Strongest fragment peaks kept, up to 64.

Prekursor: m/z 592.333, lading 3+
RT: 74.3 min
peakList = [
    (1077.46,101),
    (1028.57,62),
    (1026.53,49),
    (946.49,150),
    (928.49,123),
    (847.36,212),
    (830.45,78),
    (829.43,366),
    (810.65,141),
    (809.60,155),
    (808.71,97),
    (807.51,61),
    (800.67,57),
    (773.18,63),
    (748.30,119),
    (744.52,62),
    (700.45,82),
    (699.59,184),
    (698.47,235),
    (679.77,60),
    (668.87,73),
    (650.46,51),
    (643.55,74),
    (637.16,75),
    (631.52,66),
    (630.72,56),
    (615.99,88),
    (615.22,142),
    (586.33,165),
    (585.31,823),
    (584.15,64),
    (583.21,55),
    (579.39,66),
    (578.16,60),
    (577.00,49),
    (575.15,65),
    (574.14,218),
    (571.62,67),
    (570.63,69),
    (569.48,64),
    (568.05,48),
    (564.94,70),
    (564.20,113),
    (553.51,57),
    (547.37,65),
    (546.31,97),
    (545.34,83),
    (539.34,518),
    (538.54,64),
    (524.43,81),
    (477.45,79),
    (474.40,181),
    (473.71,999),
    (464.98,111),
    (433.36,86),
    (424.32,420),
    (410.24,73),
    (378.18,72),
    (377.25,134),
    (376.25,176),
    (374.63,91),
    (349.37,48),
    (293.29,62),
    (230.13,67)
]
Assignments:
585.31: y(5)
293.29: y(5)^2
698.47: y(6)
829.43: y(7)
928.49: y(8)
748.30: b(4)
374.63: b(4)^2
847.36: b(5)
424.32: b(5)^2
946.49: b(6)
473.71: b(6)^2
1077.46: b(7)
539.34: b(7)^2
744.52: b(11)^2
464.98: y(8)^2 or b(6)-H2O^2
586.33: y(5) iso1
830.45: y(7) iso1
Leading candidate: [TMT6plex]-NM[Oxidation]EQVVMIPSLLR (prob. 0.99)
Modified residues: a TMT 6/10/11-plex tag on the N-terminus and oxidation on M2; Formula: C74[13C]4H136N19[15N]O22S2; Cleavages seen: 6 of 12; Protein: Thyroid hormone-inducible hepatic protein (Thrsp, Q62264); Species: Mus musculus; Observed mass: 1773.977 Da; Stretches of unproven order: N1-Q4, P9-L11, L12-R13

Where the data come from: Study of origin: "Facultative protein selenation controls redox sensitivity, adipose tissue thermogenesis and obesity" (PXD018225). The sample under study is from Mus musculus. Digestion was done with trypsin. Mass spectrometer: LTQ Orbitrap Velos. Fragmentation method: CID. Fragment masses are of low resolution, good to about 0.5 m/z.